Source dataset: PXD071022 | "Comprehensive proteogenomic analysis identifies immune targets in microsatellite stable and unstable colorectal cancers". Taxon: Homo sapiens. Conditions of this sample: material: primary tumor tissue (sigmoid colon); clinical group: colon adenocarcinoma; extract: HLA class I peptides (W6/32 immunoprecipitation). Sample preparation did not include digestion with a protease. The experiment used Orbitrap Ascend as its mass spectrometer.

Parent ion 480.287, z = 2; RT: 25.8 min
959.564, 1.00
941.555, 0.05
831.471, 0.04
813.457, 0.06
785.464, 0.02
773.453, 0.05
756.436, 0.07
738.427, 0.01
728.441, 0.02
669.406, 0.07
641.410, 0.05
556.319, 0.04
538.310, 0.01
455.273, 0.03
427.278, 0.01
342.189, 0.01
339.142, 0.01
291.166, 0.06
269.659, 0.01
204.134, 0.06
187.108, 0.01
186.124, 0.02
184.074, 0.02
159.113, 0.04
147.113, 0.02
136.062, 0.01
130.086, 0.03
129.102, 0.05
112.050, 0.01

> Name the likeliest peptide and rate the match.
RANITLSGK
Conf.: confident

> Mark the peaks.
147.113 [y1], 204.134 [y2], 291.166 [y3], 342.189 [b3], 455.273 [b4], 556.319 [b5], 669.406 [b6], 756.436 [b7], 813.457 [b8], 129.102 [y1-H2O], 130.086 [y1-NH3], 186.124 [y2-H2O], 187.108 [y2-NH3], 538.310 [b5-H2O], 269.659 [b5-H2O²⁺], 738.427 [b7-H2O], 427.278 [a4], 641.410 [a6], 728.441 [a7], 785.464 [a8], 959.564 [p]

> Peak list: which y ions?
y1, y2 and y3.

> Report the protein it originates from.
Uncharacterized protein C11orf98 (C11orf98, E9PRG8), residues 59 to 67.